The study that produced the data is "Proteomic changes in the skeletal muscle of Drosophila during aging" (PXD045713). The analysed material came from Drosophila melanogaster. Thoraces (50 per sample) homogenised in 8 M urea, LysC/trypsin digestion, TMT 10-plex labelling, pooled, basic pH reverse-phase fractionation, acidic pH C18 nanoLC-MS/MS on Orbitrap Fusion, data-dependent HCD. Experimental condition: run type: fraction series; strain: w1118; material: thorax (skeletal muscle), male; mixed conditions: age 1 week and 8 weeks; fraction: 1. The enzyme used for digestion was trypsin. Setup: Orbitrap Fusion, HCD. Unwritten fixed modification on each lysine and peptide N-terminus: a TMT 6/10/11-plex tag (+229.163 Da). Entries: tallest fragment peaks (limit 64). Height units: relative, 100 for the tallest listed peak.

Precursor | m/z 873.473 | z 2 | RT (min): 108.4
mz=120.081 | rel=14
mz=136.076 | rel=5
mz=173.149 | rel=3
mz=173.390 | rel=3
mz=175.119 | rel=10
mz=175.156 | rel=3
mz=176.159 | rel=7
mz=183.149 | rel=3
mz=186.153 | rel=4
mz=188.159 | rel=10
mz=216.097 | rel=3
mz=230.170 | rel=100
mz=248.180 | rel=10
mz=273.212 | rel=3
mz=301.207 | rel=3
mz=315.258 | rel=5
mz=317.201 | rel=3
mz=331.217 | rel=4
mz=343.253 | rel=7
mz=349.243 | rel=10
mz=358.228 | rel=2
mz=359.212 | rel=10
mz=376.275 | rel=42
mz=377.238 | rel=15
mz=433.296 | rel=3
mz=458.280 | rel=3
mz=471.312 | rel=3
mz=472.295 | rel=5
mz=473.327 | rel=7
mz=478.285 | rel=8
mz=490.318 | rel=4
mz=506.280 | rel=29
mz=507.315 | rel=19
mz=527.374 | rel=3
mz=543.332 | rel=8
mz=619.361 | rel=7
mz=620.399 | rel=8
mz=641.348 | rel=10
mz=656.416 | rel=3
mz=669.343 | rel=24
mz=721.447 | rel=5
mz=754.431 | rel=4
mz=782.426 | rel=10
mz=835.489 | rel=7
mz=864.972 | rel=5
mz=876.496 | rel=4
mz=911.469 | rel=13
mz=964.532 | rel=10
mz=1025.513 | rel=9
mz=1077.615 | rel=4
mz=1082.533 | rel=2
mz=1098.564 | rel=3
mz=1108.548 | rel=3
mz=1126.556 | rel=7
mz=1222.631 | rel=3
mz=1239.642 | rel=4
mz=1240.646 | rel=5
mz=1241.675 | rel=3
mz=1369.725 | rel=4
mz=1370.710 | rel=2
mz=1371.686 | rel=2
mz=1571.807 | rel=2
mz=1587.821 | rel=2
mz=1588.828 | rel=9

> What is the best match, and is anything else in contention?
FEYIENTLMK [90%]

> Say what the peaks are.
F immonium at 120.081 | Y immonium at 136.076 | int. NT at 216.097 | whole tag at 230.170 | a1 at 349.243 | y1 at 376.275 | b1 at 377.238 | a2 at 478.285 | b2 at 506.280 | y2 at 507.315 | y3 at 620.399 | a3 at 641.348 | b3 at 669.343 | y4 at 721.447 | a4 at 754.431 | b4 at 782.426 | y5 at 835.489 | p-17^2+ at 864.972 | b5 at 911.469 | y6 at 964.532 | b6 at 1025.513 | y7 at 1077.615 | a7 at 1098.564 | b7-18 at 1108.548 | b7 at 1126.556 | b8 at 1239.642 | b8 13C at 1240.646 | y9 at 1369.725

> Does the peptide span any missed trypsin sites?
Count: 0.

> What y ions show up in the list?
y1, y2, y3, y4, y5, y6, y7 and y9.

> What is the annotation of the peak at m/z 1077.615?
The peak at m/z 1077.615 comes from y7, that is, the last 7 residues (IENTLMK), charge 1+.

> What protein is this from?
E3 ubiquitin-protein ligase listerin (Ltn1, Q9VW09), residues 679 to 688.